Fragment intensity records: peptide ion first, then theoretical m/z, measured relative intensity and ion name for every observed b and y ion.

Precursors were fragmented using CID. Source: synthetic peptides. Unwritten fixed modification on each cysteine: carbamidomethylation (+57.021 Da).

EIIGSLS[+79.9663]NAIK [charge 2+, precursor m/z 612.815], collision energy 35
	243.134:30.0 b(2)
	260.197:7.0 y(2)
	331.234:8.0 y(3)
	356.218:21.0 b(3)
	406.699:4.0 y(7)++
	413.239:12.0 b(4)
	435.210:8.0 y(8)++
	445.277:11.0 y(4)
	491.752:100.0 y(9)++
	500.271:24.0 b(5)
	548.294:24.0 y(10)++
	725.359:23.0 y(6)
	780.354:7.0 b(7)
	812.391:18.0 y(7)
	869.413:81.0 y(8)
	894.397:8.0 b(8)
	965.434:12.0 b(9)
	982.497:23.0 y(9)
	1078.518:15.0 b(10)
	1095.581:6.0 y(10)

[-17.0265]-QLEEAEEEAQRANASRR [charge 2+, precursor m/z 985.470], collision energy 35
	331.220:2.0 y(2)
	354.166:13.0 b(3)
	418.252:1.0 y(3)
	483.209:4.0 b(4)
	489.289:5.0 y(4)
	515.287:19.0 y(9)++
	554.246:8.0 b(5)
	579.808:37.0 y(10)++
	603.332:3.0 y(5)
	644.329:26.0 y(11)++
	648.789:3.0 b(11)++
	674.369:8.0 y(6)
	683.288:6.0 b(6)
	684.307:2.0 b(12)++
	708.851:2.0 y(12)++
	741.329:3.0 b(13)++
	744.369:20.0 y(13)++
	776.847:3.0 b(14)++
	808.890:23.0 y(14)++
	812.331:3.0 b(7)
	820.363:5.0 b(15)++
	830.470:2.0 y(7)
	873.412:4.0 y(15)++
	898.414:100.0 b(16)++
	929.954:3.0 y(16)++
	941.373:18.0 b(8)
	958.529:15.0 y(8)
	1012.411:2.0 b(9)
	1140.469:1.0 b(10)
	1296.570:10.0 b(11)
	1367.607:3.0 b(12)
	1481.650:11.0 b(13)
	1552.687:7.0 b(14)
	1639.719:7.0 b(15)
	1795.821:56.0 b(16)

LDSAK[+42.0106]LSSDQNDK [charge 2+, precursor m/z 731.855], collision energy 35
	262.140:2.0 y(2)
	316.150:1.0 b(3)
	376.183:5.0 y(3)
	387.187:2.0 b(4)
	504.241:7.0 y(4)
	538.765:17.0 y(9)++
	557.293:20.0 b(5)
	574.283:2.0 y(10)++
	617.799:16.0 y(11)++
	619.268:15.0 y(5)
	670.377:33.0 b(6)
	675.313:2.0 y(12)++
	706.300:32.0 y(6)
	757.409:9.0 b(7)
	793.332:100.0 y(7)
	844.441:4.0 b(8)
	906.416:69.0 y(8)
	959.468:7.0 b(9)
	1076.522:21.0 y(9)
	1087.527:5.0 b(10)
	1147.559:4.0 y(10)
	1201.570:4.0 b(11)
	1234.591:4.0 y(11)
	1316.596:6.0 b(12)

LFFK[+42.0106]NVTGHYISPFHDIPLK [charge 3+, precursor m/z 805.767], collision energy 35
	261.160:6.0 b(2)
	357.250:12.0 y(3)
	361.713:1.0 y(6)++
	408.228:2.0 b(3)
	435.248:2.0 y(7)++
	470.334:12.0 y(4)
	475.261:1.0 b(8)++
	483.774:8.0 y(8)++
	527.290:12.0 y(9)++
	543.790:7.0 b(9)++
	578.334:7.0 b(4)
	583.832:3.0 y(10)++
	585.361:4.0 y(5)
	625.322:9.0 b(10)++
	665.364:5.0 y(11)++
	681.864:8.0 b(11)++
	692.377:8.0 b(5)
	722.420:5.0 y(6)
	725.380:6.0 b(12)++
	733.893:6.0 y(12)++
	762.404:21.0 y(13)++
	773.906:9.0 b(13)++
	791.445:13.0 b(6)
	812.928:4.0 y(14)++
	847.440:3.0 b(14)++
	862.462:12.0 y(15)++
	869.488:3.0 y(7)
	892.493:5.0 b(7)
	915.970:3.0 b(15)++
	919.483:47.0 y(16)++
	949.514:2.0 b(8)
	966.541:19.0 y(8)
	973.483:13.0 b(16)++
	1004.536:35.0 y(17)++
	1030.025:26.0 b(17)++
	1053.573:29.0 y(9)
	1078.070:100.0 y(18)++
	1086.573:9.0 b(9)
	1135.094:17.0 b(19)++
	1151.605:9.0 y(19)++
	1166.657:7.0 y(10)
	1249.636:9.0 b(10)
	1329.720:3.0 y(11)
	1362.720:5.0 b(11)
	1449.753:4.0 b(12)

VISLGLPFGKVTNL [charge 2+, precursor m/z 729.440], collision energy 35
	246.145:3.0 y(2)
	300.192:2.0 b(3)
	347.193:4.0 y(3)
	446.261:1.0 y(4)
	470.297:9.0 b(5)
	556.347:2.0 b(11)++
	574.356:1.0 y(5)
	583.381:24.0 b(6)
	606.871:5.0 b(12)++
	623.364:4.0 y(12)++
	631.377:5.0 y(6)
	663.893:13.0 b(13)++
	680.434:2.0 b(7)
	778.446:2.0 y(7)
	827.503:2.0 b(8)
	875.499:100.0 y(8)
	988.583:6.0 y(9)
	1012.619:5.0 b(10)
	1045.604:13.0 y(10)
	1111.687:17.0 b(11)
	1158.688:2.0 y(11)
	1212.735:15.0 b(12)
	1245.720:5.0 y(12)

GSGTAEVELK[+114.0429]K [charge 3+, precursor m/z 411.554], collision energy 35
	145.061:6.0 b(2)
	147.113:2.0 y(1)
	303.130:3.0 b(4)
	316.192:4.0 y(4)++
	374.167:3.0 b(5)
	389.251:9.0 y(2)
	430.248:2.0 y(6)++
	465.766:16.0 y(7)++
	502.335:17.0 y(3)
	503.210:6.0 b(6)
	516.290:9.0 y(8)++
	543.775:6.0 b(10)++
	544.801:100.0 y(9)++
	602.278:1.0 b(7)
	631.377:9.0 y(4)
	730.446:2.0 y(5)
	731.321:1.0 b(8)

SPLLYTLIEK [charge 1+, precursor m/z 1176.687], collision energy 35
	389.239:3.9 y(3)
	411.260:15.7 b(4)
	502.324:17.7 y(4)
	574.324:39.2 b(5)
	603.371:41.2 y(5)
	675.371:25.5 b(6)
	766.435:41.2 y(6)
	788.455:82.4 b(7)
	879.519:49.0 y(7)
	901.539:100.0 b(8)
	992.603:15.7 y(8)
	1030.582:76.5 b(9)
	1089.655:5.9 y(9)

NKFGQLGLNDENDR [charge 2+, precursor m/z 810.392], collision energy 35
	290.146:1.0 y(2)
	373.203:2.0 b(7)++
	390.214:21.0 b(3)
	404.189:9.0 y(3)
	429.745:2.0 b(8)++
	447.235:11.0 b(4)
	523.249:1.0 y(9)++
	533.231:24.0 y(4)
	575.294:18.0 b(5)
	587.278:1.0 y(10)++
	615.789:2.0 y(11)++
	648.258:17.0 y(5)
	688.378:48.0 b(6)
	689.323:11.0 y(12)++
	723.336:2.0 b(13)++
	745.399:21.0 b(7)
	753.371:61.0 y(13)++
	762.301:44.0 y(6)
	858.483:25.0 b(8)
	875.385:16.0 y(7)
	932.407:100.0 y(8)
	972.526:10.0 b(9)
	1045.491:56.0 y(9)
	1087.553:14.0 b(10)
	1173.549:9.0 y(10)
	1216.596:7.0 b(11)
	1230.571:71.0 y(11)
	1330.639:3.0 b(12)
	1377.639:6.0 y(12)
	1445.666:9.0 b(13)

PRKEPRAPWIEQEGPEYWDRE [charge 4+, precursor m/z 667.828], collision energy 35
	303.138:2.0 y(4)++
	304.162:5.0 y(2)
	304.679:1.0 b(5)++
	384.669:9.0 y(5)++
	419.188:18.0 y(3)
	454.254:6.0 b(11)+++
	497.717:73.0 y(7)++
	511.299:3.0 b(4)
	526.228:22.0 y(8)++
	539.955:60.0 b(13)+++
	559.815:99.0 b(9)++
	591.313:18.0 b(15)+++
	605.268:47.0 y(4)
	608.352:3.0 b(5)
	616.357:13.0 b(10)++
	634.327:54.0 b(16)+++
	654.778:4.0 y(10)++
	680.878:29.0 b(11)++
	688.681:22.0 b(17)+++
	719.299:3.0 y(11)++
	744.907:21.0 b(12)++
	750.708:39.0 b(18)+++
	763.019:2.0 y(18)+++
	768.331:33.0 y(5)
	789.050:13.0 b(19)+++
	809.428:61.0 b(13)++
	835.490:4.0 b(7)
	837.939:100.0 b(14)++
	841.084:23.0 b(20)+++
	857.751:1.0 y(20)+++
	868.881:5.0 y(13)++
	897.374:6.0 y(6)
	950.987:28.0 b(16)++
	952.926:4.0 y(15)++
	994.427:23.0 y(7)
	1032.519:8.0 b(17)++
	1051.448:14.0 y(8)
	1180.491:3.0 y(9)